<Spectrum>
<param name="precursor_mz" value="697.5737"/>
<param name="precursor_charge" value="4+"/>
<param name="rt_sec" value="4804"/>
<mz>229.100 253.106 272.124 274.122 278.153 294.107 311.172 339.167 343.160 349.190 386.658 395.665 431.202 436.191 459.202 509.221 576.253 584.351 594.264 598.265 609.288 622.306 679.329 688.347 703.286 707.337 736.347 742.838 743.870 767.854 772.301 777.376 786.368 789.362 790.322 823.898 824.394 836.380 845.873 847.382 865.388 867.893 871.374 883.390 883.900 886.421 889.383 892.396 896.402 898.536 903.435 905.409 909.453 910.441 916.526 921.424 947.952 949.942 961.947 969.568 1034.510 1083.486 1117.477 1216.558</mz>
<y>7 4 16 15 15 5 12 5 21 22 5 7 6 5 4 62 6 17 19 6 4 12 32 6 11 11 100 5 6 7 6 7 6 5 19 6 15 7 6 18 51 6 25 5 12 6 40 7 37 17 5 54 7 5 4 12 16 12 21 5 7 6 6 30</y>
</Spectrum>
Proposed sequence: IC(cam)YEHSVPMVPHGSGTGLEGGIC(cam)AMK [confident]
Formula: C118H187N33O37S4 | Calculated monoisotopic mass: 2786.2648 Da | Explained intensity: 67% | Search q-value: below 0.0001 | Protein match: Probable D-lactate dehydrogenase, mitochondrial (NEMVEDRAFT_v1g173328, A7SQV7) | Species: Nematostella vectensis | Measured neutral mass: 2786.266 Da | Stretches of unproven order: I1-C2, Y3-H5, P8-M9, P11-G17, M25-K26
Peak labels: y2 (278.15); y3 (349.19); y4 (509.22); y5 (622.31); y6 (679.33); y7 (736.35); y8 (865.39); y16++ (786.37); y19++ (949.94); b2 (274.12); b5 (703.29); b6 (790.32); b6++ (395.67); b7 (889.38); b9 (1117.48); b10 (1216.56); b17++ (905.41); b18++ (961.95); b21++ (1083.49); y8-H2O (847.38); y16-H2O++ (777.38); b6-H2O (772.30); b6-H2O++ (386.66); b7-H2O (871.37); b7-H2O++ (436.19); b16-H2O++ (867.89); b17-H2O++ (896.40); internal PM (229.10)

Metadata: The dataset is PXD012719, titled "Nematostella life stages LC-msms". Sampled organism(s): Nematostella vectensis. The peptides come from proteins digested with trypsin. Instrument: Q Exactive (fragmentation by HCD).